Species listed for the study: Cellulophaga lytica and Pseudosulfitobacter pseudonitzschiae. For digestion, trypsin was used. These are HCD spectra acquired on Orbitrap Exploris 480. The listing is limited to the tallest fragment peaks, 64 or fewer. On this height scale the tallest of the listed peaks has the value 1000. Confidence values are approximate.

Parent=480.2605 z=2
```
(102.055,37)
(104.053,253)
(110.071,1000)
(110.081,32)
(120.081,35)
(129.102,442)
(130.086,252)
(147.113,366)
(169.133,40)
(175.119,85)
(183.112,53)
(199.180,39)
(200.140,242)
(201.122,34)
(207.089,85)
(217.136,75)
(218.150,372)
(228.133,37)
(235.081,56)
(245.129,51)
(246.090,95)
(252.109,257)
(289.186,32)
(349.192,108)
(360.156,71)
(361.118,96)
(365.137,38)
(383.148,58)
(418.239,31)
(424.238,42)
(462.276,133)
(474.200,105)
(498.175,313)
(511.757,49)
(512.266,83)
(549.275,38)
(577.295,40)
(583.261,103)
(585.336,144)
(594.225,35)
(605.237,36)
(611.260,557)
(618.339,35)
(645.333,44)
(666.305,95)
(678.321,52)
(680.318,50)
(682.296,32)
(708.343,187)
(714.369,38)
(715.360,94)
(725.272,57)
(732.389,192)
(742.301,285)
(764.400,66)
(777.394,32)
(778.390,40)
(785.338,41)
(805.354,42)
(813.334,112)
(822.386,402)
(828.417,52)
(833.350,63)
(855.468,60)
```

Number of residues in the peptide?
Number of residues: 9.

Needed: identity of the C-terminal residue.
That is lysine (K).

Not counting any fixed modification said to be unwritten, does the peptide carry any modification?
None to report.

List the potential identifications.
NLNTDIAAK
ID confidence: very strong, 99%

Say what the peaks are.
y1-H2O (129.102) | y1-NH3 (130.086) | y1 (147.113) | a2 (200.140) | y2-NH3 (201.122) | y2 (218.150) | b2 (228.133) | y3 (289.186) | y6 (618.339) | y7-H2O (714.369) | y7-NH3 (715.360) | y7 (732.389)
Apparently also in the isolation window: HNMDLMAK/2 at m/z 480.23, with b2 (252.109) | y3 (349.192) | b3 (383.148) | y4 (462.276) | b4 (498.175) | b5 (611.260) | y6 (708.343) | b6 (742.301) | b7 (813.334) | y7 (822.386)